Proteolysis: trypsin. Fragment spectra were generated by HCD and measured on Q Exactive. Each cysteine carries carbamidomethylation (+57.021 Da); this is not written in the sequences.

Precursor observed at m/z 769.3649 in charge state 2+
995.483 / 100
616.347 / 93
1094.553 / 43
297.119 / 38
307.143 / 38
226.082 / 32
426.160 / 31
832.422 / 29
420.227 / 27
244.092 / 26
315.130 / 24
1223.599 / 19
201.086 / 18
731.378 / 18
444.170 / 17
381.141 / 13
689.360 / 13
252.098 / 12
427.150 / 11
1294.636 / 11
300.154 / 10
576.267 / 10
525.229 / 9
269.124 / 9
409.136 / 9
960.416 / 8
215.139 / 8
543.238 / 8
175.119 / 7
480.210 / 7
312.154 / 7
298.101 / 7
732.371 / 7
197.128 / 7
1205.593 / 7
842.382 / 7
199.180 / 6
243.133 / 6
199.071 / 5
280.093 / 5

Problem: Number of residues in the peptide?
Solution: Peptide length = 13 residues.

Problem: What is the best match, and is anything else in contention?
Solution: ENAEVYTDPVICK
ID confidence: 0.99
Lower-ranked matches: nothing close

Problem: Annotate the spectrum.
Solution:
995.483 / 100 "y8"
616.347 / 93 "y5"
1094.553 / 43 "y9"
297.119 / 38 "b3-18"
307.143 / 38 "y2"
226.082 / 32 "b2-18"
426.160 / 31 "b4-18"
832.422 / 29 "y7"
420.227 / 27 "y3"
244.092 / 26 "b2"
315.130 / 24 "b3"
1223.599 / 19 "y10"
201.086 / 18 "internal AE"
731.378 / 18 "y6"
444.170 / 17 "b4"
381.141 / 13 "n/a"
689.360 / 13 "n/a"
252.098 / 12 "n/a"
427.150 / 11 "n/a"
1294.636 / 11 "y11"
300.154 / 10 "internal AEV"
576.267 / 10 "n/a"
525.229 / 9 "b5-18"
269.124 / 9 "n/a"
409.136 / 9 "n/a"
960.416 / 8 "n/a"
215.139 / 8 "n/a"
543.238 / 8 "b5"
175.119 / 7 "n/a"
480.210 / 7 "n/a"
312.154 / 7 "internal DPV"
298.101 / 7 "b3-17"
732.371 / 7 "n/a"
197.128 / 7 "internal PV"
1205.593 / 7 "y10-18"
842.382 / 7 "n/a"
199.180 / 6 "n/a"
243.133 / 6 "n/a"
199.071 / 5 "n/a"
280.093 / 5 "n/a"

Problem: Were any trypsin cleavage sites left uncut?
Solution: No.

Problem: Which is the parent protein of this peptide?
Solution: Uncharacterized protein LOC104229222 (LOC104229222, A0A1U7WNG3, Nicotiana sylvestris), residues 12 to 24.